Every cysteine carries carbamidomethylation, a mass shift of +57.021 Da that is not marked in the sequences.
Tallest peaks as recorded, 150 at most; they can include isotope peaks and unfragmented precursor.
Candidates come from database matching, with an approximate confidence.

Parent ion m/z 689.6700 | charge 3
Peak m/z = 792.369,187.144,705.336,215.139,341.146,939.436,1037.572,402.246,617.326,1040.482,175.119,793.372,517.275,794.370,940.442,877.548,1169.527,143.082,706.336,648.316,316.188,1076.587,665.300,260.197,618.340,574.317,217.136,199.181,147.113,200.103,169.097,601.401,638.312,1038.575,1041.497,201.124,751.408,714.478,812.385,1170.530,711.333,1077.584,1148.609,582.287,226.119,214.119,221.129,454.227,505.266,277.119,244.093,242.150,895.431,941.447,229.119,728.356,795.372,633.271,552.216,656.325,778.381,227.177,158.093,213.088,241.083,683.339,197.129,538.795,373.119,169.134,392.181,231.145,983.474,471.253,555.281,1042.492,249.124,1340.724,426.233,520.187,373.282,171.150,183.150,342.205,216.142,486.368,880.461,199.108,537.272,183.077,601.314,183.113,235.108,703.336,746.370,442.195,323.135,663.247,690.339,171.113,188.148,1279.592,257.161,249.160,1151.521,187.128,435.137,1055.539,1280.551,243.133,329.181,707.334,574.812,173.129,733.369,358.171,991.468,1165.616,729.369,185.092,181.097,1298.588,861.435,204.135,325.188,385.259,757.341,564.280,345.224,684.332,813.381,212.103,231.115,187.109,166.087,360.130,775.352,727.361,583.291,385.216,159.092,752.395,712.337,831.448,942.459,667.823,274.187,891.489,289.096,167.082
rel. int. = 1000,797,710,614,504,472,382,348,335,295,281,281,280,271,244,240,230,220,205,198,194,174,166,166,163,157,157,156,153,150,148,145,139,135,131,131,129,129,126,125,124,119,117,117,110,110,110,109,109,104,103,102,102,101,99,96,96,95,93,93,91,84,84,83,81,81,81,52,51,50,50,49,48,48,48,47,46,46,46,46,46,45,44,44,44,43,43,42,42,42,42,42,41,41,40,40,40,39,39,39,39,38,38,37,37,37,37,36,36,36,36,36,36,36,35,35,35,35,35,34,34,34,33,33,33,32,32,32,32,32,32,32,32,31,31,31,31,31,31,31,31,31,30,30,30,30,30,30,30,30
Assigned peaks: 175.12 = y1 +R, 274.19 = y2 +V, 402.25 = y3 +Q, 517.28 = y4 +D, 648.32 = y5 +M, 705.34 = y6 +G, 792.37 = y7 +S, 939.44 = y8 +F, 1040.48 = y9 +T, 1169.53 = y10 +E, 215.14 = b2 +TL, 316.19 = b3 +T, 656.33 = b7, 158.09 = y1-NH3, 257.16 = y2-NH3, 385.22 = y3-NH3, 1151.52 = y10-H2O, 1280.55 = y11-NH3, 197.13 = b2-H2O, 638.31 = b7-H2O, 187.14 = a2, 169.10 = int(PA), 171.11 = int(TP-CO), 181.10 = int(TP-H2O), 199.11 = int(TP), 201.12 = int(DL-CO), 221.13 = int(TF-CO), 226.12 = int(PAG), 229.12 = int(DL), 231.12 = int(TF-H2O), 235.11 = int(FS), 242.15 = int(LQ), 244.09 = int(DQ), 249.12 = int(TF), 341.15 = int(PAGD), 454.23 = int(PAGDL), 582.29 = int(PAGDLQ), 188.15 = a2 13C, 216.14 = b2 13C, 583.29 = int(PAGDLQ) 13C, 706.34 = y6 13C, 707.33 = y6 13C2, 793.37 = y7 13C, 794.37 = y7 13C2, 795.37 = y7 13C3, 940.44 = y8 13C, 941.45 = y8 13C2, 1170.53 = y10 13C
Sequence: TLTPAGDLQETFSGMDQVR isolated at M+1
Conf.: 0.90
Monoisotopic mass: 2064.9786 Da; Matched intensity: 55%; Bond coverage: 13 of 18; Taxon: Homo sapiens; Neutral mass: 2065.988 Da (M+1 peak); Order not shown by the fragments: T1-L2, P4-D7, L8-Q9

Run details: Organism(s): Homo sapiens. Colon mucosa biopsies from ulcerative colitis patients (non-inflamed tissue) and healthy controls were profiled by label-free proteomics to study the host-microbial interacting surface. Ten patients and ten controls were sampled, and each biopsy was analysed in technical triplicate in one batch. Sample conditions: material: colon mucosa biopsy (sigmoid); clinical group: healthy control; method: nanoLC C18, Q Exactive Plus, positive DDA, label-free. Digestion protease: trypsin. Spectra were acquired by HCD fragmentation.